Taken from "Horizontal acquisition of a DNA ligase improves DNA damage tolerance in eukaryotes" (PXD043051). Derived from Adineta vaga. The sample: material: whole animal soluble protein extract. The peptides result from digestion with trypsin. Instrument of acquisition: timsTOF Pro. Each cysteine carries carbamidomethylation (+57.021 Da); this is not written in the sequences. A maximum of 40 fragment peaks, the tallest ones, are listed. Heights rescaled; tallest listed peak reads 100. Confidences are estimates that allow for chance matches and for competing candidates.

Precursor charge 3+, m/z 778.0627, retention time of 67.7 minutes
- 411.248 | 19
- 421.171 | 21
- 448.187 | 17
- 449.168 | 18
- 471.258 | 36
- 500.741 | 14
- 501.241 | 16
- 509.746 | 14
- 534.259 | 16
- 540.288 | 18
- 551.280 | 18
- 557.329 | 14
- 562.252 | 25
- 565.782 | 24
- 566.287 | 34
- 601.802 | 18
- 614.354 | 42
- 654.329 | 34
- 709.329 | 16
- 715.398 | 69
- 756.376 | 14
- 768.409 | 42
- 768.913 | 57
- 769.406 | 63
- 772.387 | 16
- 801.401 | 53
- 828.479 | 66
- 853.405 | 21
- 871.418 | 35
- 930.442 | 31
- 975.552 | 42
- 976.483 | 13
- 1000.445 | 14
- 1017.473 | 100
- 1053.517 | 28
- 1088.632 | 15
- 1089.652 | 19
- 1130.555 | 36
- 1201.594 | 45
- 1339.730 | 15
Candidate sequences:
1. NLKDPESSFLALSEFNEHVR - 0.99
Modified residues: none; Measured neutral mass: 2331.166 Da
Matched peaks: 411.248 (y3), 471.258 (b4), 500.741 (b9-H2O²⁺), 501.241 (b9-H2O²⁺ isotope), 509.746 (b9²⁺), 540.288 (y4), 551.280 (b5-NH3), 565.782 (y9²⁺), 566.287 (b10²⁺), 601.802 (b11²⁺), 654.329 (y5), 772.387 (precursor-NH3³⁺), 801.401 (y6), 853.405 (b8-H2O), 871.418 (b8), 930.442 (y7), 1000.445 (y8-NH3), 1017.473 (y8), 1130.555 (y9), 1201.594 (y10)